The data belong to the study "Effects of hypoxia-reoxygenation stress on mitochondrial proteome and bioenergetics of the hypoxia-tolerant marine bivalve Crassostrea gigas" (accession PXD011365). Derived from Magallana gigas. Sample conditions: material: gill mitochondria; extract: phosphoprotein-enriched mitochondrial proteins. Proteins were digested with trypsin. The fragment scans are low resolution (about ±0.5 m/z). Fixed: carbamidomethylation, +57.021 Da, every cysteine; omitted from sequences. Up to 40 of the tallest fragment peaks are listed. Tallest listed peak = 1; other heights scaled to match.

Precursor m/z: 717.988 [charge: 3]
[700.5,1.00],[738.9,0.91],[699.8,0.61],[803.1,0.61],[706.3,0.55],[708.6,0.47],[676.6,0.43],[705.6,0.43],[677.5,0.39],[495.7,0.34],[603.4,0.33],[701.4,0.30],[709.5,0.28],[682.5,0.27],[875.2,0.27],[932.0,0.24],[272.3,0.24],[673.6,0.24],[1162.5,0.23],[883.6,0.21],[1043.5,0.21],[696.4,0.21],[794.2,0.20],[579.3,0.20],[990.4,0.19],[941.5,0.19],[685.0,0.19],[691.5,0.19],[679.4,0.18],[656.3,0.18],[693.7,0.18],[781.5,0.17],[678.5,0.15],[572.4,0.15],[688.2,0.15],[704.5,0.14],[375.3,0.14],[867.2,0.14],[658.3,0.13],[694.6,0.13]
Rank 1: GSSSTQQPNSSTPSGASGFDPR (0.90)
Modified residues: none
Formula: C86H134N28O37
Calculated monoisotopic mass: 2150.9465 Da
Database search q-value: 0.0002
Organism: Magallana gigas
Residues the ladder does not order: G1-T5, P8-T12, P13-G15, A16-S17, G18-F19, P21-R22
Peak assignments: 272.3 is y(2)+; 375.3 is y(7)++; 495.7 is y(10)++; 658.3 is b(7)-H2O+; 738.9 is y(15)++; 781.5 is b(17)++; 803.1 is y(16)++; 867.2 is y(17)++; 883.6 is b(19)++; 932.0 is b(20)-H2O++; 990.4 is y(10)+; 1043.5 is b(11)-H2O+; 1162.5 is b(12)+